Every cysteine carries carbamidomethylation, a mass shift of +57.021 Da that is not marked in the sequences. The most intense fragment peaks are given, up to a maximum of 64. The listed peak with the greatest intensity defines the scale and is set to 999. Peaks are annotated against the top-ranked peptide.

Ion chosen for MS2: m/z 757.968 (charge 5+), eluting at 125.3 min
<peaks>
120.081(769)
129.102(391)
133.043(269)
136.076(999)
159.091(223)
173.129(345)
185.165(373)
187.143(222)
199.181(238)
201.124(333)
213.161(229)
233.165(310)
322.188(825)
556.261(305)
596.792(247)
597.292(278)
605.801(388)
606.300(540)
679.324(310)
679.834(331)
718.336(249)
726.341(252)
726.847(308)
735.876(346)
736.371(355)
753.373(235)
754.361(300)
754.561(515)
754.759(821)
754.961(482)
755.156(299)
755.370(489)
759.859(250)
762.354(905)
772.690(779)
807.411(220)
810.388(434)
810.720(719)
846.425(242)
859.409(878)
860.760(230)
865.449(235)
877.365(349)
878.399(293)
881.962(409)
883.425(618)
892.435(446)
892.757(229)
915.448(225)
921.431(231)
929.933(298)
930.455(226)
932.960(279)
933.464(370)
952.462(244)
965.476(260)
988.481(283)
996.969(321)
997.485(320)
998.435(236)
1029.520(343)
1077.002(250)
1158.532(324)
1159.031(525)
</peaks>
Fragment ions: y2+ = 322.188 | y6+ = 762.354 | y11++ = 726.341 | y14++ = 883.425 | y15++ = 932.960 | y16++ = 996.969 | y17++ = 1077.002 | y17+++ = 718.336 | y18++ = 1158.532 | y18+++ = 772.690 | y19+++ = 810.388 | y20+++ = 859.409 | y21+++ = 892.435 | b10++ = 556.261 | b11++ = 605.801 | b12++ = 679.324 | b13++ = 735.876 | y16-NH3++ = 988.481 | b11-H2O++ = 596.792 | b11-NH3++ = 597.292 | b16-H2O++ = 952.462 | precursor-H2O^5 = 754.361 | precursor-NH3^5 = 754.561 | int IS-CO = 173.129 | int IS = 201.124 | Imm-F = 120.081 | Imm-C(cam) = 133.043 | Imm-Y = 136.076 | Imm-W = 159.091 | b11++ M+1 = 606.300 | y11++ M+1 = 726.847 | b13++ M+1 = 736.371 | precursor-NH3^5 M+1 = 754.759 | precursor-NH3^5 M+2 = 754.961 | precursor-NH3^5 M+3 = 755.156 | y19+++ M+1 = 810.720 | y15++ M+1 = 933.464 | y18++ M+1 = 1159.031
ID: EGLKHISEGCVFIYCQVGEKPYWKDPNNDFR
Confidence: 90%
Elemental formula: C170H249N45O50S2 | Calculated monoisotopic mass: 3784.7766 Da | Backbone bonds with an ion: 11 of 30 | Protein: Thioredoxin domain-containing protein 17 (TXNDC17, Q9BRA2) | Protein positions: 55-85 | Organism: Homo sapiens

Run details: The biological source of the sample is Homo sapiens. Sample details: material: FFPE prostate tissue; extract: whole cell protein extract; method: super-SILAC spike-in, SAX fractionation, Q Exactive. The digesting enzyme was trypsin. Which fragmentation method? HCD.